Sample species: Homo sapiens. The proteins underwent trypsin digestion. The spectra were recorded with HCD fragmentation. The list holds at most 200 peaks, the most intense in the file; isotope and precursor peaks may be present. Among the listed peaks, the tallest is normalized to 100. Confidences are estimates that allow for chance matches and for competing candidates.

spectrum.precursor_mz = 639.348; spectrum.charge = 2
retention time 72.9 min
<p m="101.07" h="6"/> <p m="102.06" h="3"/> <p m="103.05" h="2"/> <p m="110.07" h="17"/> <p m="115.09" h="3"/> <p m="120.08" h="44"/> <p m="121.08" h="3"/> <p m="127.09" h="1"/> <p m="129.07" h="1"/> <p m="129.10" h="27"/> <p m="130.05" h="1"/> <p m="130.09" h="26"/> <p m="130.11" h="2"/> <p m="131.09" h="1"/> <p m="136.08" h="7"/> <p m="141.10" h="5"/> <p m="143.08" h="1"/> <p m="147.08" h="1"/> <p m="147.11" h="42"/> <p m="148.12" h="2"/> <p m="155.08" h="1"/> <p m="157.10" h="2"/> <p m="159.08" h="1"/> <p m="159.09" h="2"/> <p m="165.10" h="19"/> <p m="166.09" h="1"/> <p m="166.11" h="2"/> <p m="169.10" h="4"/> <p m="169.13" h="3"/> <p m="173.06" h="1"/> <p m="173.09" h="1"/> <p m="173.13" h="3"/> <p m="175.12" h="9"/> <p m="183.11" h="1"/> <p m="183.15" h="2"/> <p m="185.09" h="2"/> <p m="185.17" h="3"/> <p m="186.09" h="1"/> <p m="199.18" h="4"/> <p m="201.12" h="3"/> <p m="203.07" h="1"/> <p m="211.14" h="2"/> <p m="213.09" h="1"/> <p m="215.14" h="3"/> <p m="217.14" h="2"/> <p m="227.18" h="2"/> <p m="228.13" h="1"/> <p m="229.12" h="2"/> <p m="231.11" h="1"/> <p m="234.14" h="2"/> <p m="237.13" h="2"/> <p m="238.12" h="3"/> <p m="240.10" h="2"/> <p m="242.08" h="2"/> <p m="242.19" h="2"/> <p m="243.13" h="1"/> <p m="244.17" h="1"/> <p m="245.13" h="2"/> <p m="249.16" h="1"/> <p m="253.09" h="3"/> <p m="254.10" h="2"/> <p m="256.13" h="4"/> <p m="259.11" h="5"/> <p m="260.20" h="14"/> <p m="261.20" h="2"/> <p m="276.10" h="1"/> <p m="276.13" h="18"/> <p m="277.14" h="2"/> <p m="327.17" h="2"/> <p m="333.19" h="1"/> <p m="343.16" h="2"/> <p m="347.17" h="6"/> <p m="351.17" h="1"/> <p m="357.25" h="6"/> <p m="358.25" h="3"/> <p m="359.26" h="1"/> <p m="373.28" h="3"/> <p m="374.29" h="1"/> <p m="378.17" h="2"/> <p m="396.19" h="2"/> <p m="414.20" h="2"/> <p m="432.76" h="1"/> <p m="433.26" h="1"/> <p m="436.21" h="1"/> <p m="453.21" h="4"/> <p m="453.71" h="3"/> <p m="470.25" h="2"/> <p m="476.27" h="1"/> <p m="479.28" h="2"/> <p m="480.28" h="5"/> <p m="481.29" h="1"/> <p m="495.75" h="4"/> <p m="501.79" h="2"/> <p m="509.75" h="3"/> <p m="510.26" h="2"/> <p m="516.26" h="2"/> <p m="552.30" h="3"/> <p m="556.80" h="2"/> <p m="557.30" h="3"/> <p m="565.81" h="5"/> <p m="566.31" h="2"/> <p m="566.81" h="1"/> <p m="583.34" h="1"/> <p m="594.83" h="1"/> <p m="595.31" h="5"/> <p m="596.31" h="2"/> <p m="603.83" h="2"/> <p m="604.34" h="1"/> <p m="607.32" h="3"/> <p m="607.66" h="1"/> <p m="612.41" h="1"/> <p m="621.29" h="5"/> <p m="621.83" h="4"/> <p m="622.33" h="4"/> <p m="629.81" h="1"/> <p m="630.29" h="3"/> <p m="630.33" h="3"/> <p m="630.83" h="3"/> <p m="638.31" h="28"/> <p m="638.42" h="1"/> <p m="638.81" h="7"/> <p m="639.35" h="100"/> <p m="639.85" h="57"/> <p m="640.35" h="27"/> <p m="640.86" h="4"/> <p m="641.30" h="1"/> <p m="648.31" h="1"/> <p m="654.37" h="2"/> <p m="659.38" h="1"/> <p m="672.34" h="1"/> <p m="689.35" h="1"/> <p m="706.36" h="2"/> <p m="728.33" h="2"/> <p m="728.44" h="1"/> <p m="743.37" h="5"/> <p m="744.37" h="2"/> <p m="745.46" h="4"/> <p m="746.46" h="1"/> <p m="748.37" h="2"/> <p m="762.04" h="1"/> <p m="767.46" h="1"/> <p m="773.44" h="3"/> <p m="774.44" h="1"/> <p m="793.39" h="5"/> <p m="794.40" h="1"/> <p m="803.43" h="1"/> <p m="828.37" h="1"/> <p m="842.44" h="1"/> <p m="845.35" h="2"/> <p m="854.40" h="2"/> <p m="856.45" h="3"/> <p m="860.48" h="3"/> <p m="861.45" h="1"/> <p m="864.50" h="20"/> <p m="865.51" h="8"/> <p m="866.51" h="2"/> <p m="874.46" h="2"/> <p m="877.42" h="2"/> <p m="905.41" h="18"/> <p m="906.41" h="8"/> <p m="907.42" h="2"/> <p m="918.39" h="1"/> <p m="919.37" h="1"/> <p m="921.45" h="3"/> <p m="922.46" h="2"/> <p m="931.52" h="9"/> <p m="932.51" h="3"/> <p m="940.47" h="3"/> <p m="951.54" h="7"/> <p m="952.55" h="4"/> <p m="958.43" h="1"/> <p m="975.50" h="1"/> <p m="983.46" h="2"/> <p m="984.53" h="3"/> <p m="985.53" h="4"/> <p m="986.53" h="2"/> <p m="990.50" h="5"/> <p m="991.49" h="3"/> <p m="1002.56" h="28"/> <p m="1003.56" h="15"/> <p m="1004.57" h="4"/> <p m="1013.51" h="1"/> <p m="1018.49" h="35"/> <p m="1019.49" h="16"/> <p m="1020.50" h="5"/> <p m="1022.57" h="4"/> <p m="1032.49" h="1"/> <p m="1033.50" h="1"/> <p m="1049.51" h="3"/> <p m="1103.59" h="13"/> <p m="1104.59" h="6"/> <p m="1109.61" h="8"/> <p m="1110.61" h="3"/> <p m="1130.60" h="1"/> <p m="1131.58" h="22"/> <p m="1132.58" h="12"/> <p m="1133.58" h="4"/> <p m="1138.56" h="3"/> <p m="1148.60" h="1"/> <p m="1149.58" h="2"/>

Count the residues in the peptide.
Peptide length = 11 residues.

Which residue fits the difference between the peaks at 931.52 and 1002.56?
The two peaks differ by 71.04; this matches alanine (A), residue mass 71.04.

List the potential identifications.
FQAADRSELIK
Match confidence: very strong, 99%
Runners-up: none close

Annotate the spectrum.
639.35 is parent²⁺ | 639.85 is parent²⁺ 13C | 120.08 is imm F | 147.11 is y1 | 1018.49 is b9 | 1002.56 is y9 | 129.10 is y1-H2O | 640.35 is parent²⁺ 13C2 | 130.09 is y1-NH3 | 1131.58 is b10 | 276.13 is b2 | 905.41 is b8 | 1019.49 is b9 13C | 1003.56 is y9 13C | 260.20 is y2 | 1103.59 is a10 | 1132.58 is b10 13C | 931.52 is y8 | 906.41 is b8 13C | 347.17 is b3 | 101.07 is imm Q | 1104.59 is a10 13C | 990.50 is a9 | 259.11 is b2-NH3 | 1020.50 is b9 13C2 | 565.81 is y10²⁺ | 745.46 is y6 | 985.53 is y9-NH3 | 199.18 is internal LI-CO | 640.86 is parent²⁺ 13C3 | 1133.58 is b10 13C2 | 453.21 is b8²⁺ | 373.28 is y3 | 860.48 is y7 | 509.75 is b9²⁺ | 557.30 is y10-NH3²⁺ | 453.71 is b8²⁺ 13C | 630.33 is parent-H2O²⁺ | 215.14 is internal EL-CO | 121.08 is imm F 13C | 630.83 is parent-H2O²⁺ 13C | 102.06 is imm E | 115.09 is internal AA-CO | 556.80 is y10-H2O²⁺ | 877.42 is a8 | 261.20 is y2 13C | 277.14 is b2 13C | 501.79 is y9²⁺ | 566.31 is y10²⁺ 13C | 242.19 is y2-H2O | 510.26 is b9²⁺ 13C | 907.42 is b8 13C2 | 148.12 is y1 13C | 986.53 is y9-NH3 13C | 130.11 is y1-H2O 13C | 227.18 is internal LI | 131.09 is y1-NH3 13C | 1130.60 is y10 | 566.81 is y10²⁺ 13C2 | 243.13 is internal EL | 143.08 is internal AA | 374.29 is y3 13C

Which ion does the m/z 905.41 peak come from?
At m/z 905.41: b8, corresponding to the first 8 residues (FQAADRSE), charge 1+.

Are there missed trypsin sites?
Total missed: 1 (after R6).

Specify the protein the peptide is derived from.
Transmembrane protein 237 (TMEM237, Q96Q45), residues 187 to 197.

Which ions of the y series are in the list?
y1, y2, y3, y6, y7, y8, y9 and y10.